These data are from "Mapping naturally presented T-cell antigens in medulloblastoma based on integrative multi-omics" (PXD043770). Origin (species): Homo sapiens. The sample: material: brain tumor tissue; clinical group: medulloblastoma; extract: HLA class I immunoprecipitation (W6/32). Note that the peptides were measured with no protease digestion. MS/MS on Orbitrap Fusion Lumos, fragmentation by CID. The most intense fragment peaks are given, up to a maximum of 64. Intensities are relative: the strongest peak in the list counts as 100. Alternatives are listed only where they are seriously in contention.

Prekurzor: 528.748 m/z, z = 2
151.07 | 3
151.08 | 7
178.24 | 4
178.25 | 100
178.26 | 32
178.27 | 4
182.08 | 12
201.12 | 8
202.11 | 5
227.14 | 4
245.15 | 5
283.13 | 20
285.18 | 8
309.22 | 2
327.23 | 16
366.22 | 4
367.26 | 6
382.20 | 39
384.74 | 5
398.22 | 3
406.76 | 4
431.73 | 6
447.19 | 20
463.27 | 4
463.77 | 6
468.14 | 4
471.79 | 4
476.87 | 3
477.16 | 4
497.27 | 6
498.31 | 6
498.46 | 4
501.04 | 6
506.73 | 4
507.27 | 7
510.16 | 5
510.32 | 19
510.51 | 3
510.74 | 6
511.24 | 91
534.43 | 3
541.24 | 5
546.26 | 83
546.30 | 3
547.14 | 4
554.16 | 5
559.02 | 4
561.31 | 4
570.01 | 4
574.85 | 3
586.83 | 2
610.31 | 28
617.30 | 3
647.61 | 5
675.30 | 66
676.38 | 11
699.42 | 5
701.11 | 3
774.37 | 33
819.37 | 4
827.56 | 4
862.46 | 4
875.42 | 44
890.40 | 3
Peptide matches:
1. GPYEVEVTY (99%)
Mods: none
Calculated monoisotopic mass: 1055.4811 Da
Intensity explained: 53%
Backbone bonds with an ion: 5 of 8
Protein match: Filamin-A (FLNA, P21333)
Location: 1039-1047
Organism: Homo sapiens
Observed mass: 1055.481 Da
Marked peaks:
- 182.08: y1
- 201.12: internal-VT
- 283.13: y2
- 382.20: y3
- 447.19: b4
- 511.24: y4
- 546.26: b5
- 610.31: y5
- 675.30: b6
- 774.37: b7
- 875.42: b8